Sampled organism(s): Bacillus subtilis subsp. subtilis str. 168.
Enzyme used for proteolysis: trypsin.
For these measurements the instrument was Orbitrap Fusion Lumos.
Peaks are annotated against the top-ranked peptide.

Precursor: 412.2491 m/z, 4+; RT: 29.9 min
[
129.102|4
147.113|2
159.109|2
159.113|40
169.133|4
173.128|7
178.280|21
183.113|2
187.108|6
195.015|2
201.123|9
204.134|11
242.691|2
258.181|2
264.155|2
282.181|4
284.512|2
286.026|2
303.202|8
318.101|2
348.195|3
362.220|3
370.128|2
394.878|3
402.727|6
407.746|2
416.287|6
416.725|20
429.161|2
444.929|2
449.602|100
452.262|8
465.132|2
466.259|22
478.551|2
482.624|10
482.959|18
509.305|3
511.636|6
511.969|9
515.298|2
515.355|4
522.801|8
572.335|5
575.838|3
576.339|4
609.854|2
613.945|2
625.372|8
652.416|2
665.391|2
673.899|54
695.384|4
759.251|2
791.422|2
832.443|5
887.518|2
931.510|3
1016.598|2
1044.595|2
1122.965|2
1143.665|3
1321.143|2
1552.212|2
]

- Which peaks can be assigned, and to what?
  147.113: y1 | 204.134: y2 | 303.202: y3 | 416.287: y4 | 515.355: y5 | 258.181: y5++ | 652.416: y6 | 575.838: y10++ | 625.372: y11++ | 673.899: y12++ | 449.602: y12+++ | 482.624: y13+++ | 362.220: y13++++ | 511.636: y14+++ | 201.123: b2 | 129.102: y1-H2O | 187.108: y2-NH3 | 665.391: y12-NH3++ | 183.113: b2-H2O | 282.181: b3-H2O | 173.128: a2 | 407.746: p-H2O++++ | 695.384: int(PVNRVE) | 511.969: y14+++ iso1

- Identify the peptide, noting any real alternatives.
  ISVPVNRVEHVIVGK, probability 99%